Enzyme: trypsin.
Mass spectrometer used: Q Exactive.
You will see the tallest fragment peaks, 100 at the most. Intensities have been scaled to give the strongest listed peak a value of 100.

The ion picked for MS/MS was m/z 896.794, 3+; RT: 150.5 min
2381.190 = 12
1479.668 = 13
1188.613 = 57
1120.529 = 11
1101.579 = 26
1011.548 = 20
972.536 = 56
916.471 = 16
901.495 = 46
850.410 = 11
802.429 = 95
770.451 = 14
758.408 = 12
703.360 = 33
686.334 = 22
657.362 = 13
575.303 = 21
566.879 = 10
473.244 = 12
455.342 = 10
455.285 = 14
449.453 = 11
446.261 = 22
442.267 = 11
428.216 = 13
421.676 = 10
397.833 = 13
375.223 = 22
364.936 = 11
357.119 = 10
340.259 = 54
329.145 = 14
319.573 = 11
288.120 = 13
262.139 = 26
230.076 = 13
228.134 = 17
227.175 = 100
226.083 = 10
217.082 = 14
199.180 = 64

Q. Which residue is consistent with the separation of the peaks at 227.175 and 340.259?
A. They sit 113.084 apart, and that matches leucine or isoleucine (L/I) (residue mass 113.084).

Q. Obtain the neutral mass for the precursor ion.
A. 2687.360 Da [(m/z − 1.00728) × 3].

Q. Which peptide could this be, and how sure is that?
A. ILLLDMATSALDNESEAVVQEALDK - 99%

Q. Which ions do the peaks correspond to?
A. 262.139 y2 | 375.223 y3 | 446.261 y4 | 575.303 y5 | 703.360 y6 | 802.429 y7 | 901.495 y8 | 972.536 y9 | 1101.579 y10 | 1188.613 y11 | 227.175 b2 | 340.259 b3 | 770.451 b7 | 686.334 y6-NH3 | 1011.548 b10-H2O | 199.180 a2 | 217.082 internal ES | 228.134 internal VQ | 230.076 internal DN | 288.120 internal SEA | 329.145 internal QEA | 428.216 internal VQEA | 455.285 internal LLLD | 473.244 internal LLDM

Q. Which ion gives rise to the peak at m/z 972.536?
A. That's y9 at m/z 972.536, in other words the last 9 residues (AVVQEALDK), charge 1+.

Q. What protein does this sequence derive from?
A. Bile salt export pump (ABCB11, A0A671Y7U9), residues 604 to 628; the same sequence is also encoded elsewhere (other genes: 1).

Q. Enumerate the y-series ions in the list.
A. y2, y3, y4, y5, y6, y7, y8, y9, y10 and y11.

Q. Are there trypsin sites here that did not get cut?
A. None were missed.